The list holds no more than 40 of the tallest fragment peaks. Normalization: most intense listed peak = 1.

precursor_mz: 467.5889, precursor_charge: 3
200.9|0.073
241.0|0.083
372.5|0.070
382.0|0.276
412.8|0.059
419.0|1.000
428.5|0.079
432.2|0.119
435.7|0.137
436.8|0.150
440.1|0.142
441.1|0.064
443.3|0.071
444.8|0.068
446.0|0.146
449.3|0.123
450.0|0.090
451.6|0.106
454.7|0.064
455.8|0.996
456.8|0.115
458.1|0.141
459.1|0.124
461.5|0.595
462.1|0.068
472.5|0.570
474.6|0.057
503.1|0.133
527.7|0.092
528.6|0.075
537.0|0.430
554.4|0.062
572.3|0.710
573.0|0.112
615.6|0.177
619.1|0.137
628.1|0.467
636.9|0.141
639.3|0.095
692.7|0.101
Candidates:
1. QEAEAQIKAREK - secure
Mods: none
Molecular formula: C58H101N19O21
Calculated mass: 1399.7419 Da
Precursor mass error: +2.1 ppm
Explained intensity: 61%
Taxon: Trichococcus patagoniensis
Precursor neutral mass: 1399.745 Da
Peak identities:
b2-17	241.0
y10(3+)	382.0
b11(3+)	419.0
y3	432.2
y7(2+)	436.8
b4-18	440.1
b8(2+)	450.0
b4	458.1
parent-18(3+)	461.5
y8(2+)	472.5
y4	503.1
y9(2+)	537.0
b10-18(2+)	554.4
y10(2+)	572.3
b11(2+)	628.1
y11(2+)	636.9

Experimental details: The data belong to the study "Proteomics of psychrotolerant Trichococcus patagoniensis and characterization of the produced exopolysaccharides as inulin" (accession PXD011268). Taxonomy: Trichococcus patagoniensis. Experimental condition: strain: DSM 18806T; material: cells; treatment: growth at 0 °C; extract: French press lysate, in-gel tryptic digest; fraction: gel slice d. The digestion used trypsin. Instrument: LTQ Orbitrap (fragmentation by CID). Fragment tolerance: 0.5 m/z.